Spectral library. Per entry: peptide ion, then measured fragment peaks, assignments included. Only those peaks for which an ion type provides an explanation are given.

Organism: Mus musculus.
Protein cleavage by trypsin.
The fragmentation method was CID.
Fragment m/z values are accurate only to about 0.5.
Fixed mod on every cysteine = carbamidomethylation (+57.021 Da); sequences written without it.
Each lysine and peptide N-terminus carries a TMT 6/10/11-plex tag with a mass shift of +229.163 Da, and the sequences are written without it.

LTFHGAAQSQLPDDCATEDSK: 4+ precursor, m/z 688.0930
376.2; 616 = y1
377.2; 80 = y1 iso1
404.7; 93 = y5++
463.1; 511 = y2
528.3; 283 = b8++
560.2; 235 = y3-H2O
571.7; 125 = b9++
578.2; 916 = y3
579.1; 217 = y3 iso1
626.8; 317 = b10-H2O++
635.9; 855 = b10++
674.7; 460 = y10-H2O++
692.8; 999 = b11++
707.2; 272 = y4
708.1; 81 = y4 iso1
798.4; 123 = b13++
808.2; 201 = y5
856.0; 284 = b14++
936.1; 237 = b15++
971.7; 909 = b16++
1022.2; 309 = b17++
Estimated confidence: 0.99